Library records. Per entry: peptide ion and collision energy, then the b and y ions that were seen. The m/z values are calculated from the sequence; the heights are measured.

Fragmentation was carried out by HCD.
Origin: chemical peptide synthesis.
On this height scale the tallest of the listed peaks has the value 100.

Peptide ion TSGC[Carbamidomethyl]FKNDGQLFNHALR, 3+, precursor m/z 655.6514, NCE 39
175.119 80 y1
189.087 34 b2
248.653 21 y4^2+
288.203 25 y2
305.675 8 y5^2+
359.240 51 y3
379.209 9 y6^2+
406.139 9 b4
435.751 8 y7^2+
484.201 3 b9^2+
496.299 61 y4
553.208 3 b5
610.342 80 y5
681.302 3 b6
706.873 6 y12^2+
757.410 100 y6
870.494 52 y7
967.394 6 b9
998.553 6 y8
1055.574 27 y9
1095.452 5 b10
1170.601 14 y10
1284.644 20 y11

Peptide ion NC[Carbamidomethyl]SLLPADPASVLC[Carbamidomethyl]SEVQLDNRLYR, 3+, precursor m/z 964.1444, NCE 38
175.119 25 y1
275.081 70 b2
338.182 8 y2
362.113 26 b3
451.266 8 y3
475.197 6 b4
721.410 36 y5
776.880 2 y12^2+
833.422 3 y13^2+
836.437 3 y6
882.957 3 y14^2+
926.473 4 y15^2+
949.521 3 y7
961.991 2 y16^2+
1010.518 100 y17^2+
1077.580 2 y8
1103.550 2 y19^2+
1152.076 14 y20^2+
1208.618 3 y21^2+
1392.723 2 y11

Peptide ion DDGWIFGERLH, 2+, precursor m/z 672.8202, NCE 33
156.077 38 y1
231.061 16 b2
269.161 6 y2
288.083 30 b3
379.701 5 y6^2+
425.262 10 y3
436.243 7 y7^2+
474.162 37 b4
529.283 3 y8^2+
554.305 5 y4
557.793 5 y9^2+
587.246 6 b5
611.326 50 y5
615.307 2 y10^2+
758.394 100 y6
871.478 49 y7
1057.558 2 y8
1076.480 3 b9
1114.579 2 y9
1189.564 1 b10

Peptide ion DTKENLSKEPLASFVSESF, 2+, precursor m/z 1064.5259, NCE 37
166.086 68 y1
217.082 70 b2
253.118 100 y2
345.177 25 b3
474.219 49 b4
523.262 9 b9^2+
571.788 15 b10^2+
588.262 25 b5
701.346 53 b6
707.365 11 b13^2+
788.378 16 b7
830.433 8 b15^2+
916.473 19 b8
1045.516 27 b9

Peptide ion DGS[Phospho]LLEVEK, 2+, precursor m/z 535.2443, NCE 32
147.113 37 y1
173.056 7 b2
276.155 22 y2
340.054 10 b3
375.224 26 y3
504.266 47 y4
617.350 100 y5
730.435 15 y6

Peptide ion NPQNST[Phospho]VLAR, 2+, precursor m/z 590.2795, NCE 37
175.119 72 y1
212.103 19 b2
246.156 66 y2
340.162 44 b3
359.240 100 y3
458.309 62 y4
533.258 27 y9^2+
726.355 10 y6
840.398 30 y7

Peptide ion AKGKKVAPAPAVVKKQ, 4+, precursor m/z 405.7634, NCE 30
147.076 8 y1
200.139 10 b2
251.671 8 y4^2+
275.171 24 y2
301.205 6 y5^2+
306.713 13 b6^2+
313.199 20 y9^3+
316.871 7 b10^3+
336.724 1 y6^2+
336.878 1 y10^3+
342.232 13 b7^2+
385.256 100 b4
390.758 16 b8^2+
403.266 25 y3
412.599 1 y12^3+
420.769 11 y8^2+
426.277 63 b9^2+
469.295 28 y9^2+
474.305 11 y14^3+
474.803 12 b10^2+
502.335 36 y4
504.814 9 y10^2+
510.322 29 b11^2+
513.351 5 b5
517.003 3 y15^3+
554.348 2 y11^2+
559.856 5 b12^2+
601.403 20 y5
612.419 6 b6
618.395 2 y12^2+
672.440 14 y6
673.438 4 b14^2+
683.456 8 b7
769.493 22 y7
780.509 3 b8
840.530 3 y8
851.546 5 b9

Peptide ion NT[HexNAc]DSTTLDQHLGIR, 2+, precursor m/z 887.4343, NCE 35
175.119 10 y1
345.224 41 y3
458.309 28 y4
526.796 8 y9^2+
595.367 37 y5
620.836 10 y11^2+
723.426 100 y6
838.453 46 y7
951.537 50 y8
1052.585 67 y9
1153.632 24 y10
1240.664 47 y11
1355.691 29 y12

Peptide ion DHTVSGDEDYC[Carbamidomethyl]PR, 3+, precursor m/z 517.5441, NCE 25
136.589 1 y2^2+
175.119 8 y1
216.605 5 y3^2+
253.093 14 b2
272.172 85 y2
298.136 27 y4^2+
354.141 14 b3
355.650 8 y5^2+
356.648 5 b7^2+
420.171 2 y6^2+
421.170 9 b8^2+
432.202 96 y3
453.209 26 b4
477.685 1 y7^2+
478.683 6 b9^2+
540.241 24 b5
560.215 2 b10^2+
595.266 100 y4
597.263 21 b6
710.293 83 y5
712.290 74 b7
839.335 12 y6
841.332 23 b8
956.359 53 b9
1119.422 7 b10

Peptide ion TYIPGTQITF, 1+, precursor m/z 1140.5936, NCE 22
508.277 2 y4
633.324 2 b6
761.383 9 b7
763.398 100 y7
874.467 16 b8
876.483 9 y8
975.515 6 b9

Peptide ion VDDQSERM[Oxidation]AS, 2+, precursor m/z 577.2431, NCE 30
106.050 7 y1
177.087 10 y2
215.103 80 b2
324.122 7 y3
330.130 34 b3
415.686 9 b7^2+
458.188 10 b4
470.195 7 y8^2+
480.223 26 y4
489.203 35 b8^2+
524.722 11 b9^2+
527.709 5 y9^2+
609.266 29 y5
696.298 100 y6
824.357 33 y7
830.364 11 b7
939.384 68 y8
977.399 13 b8
1054.411 67 y9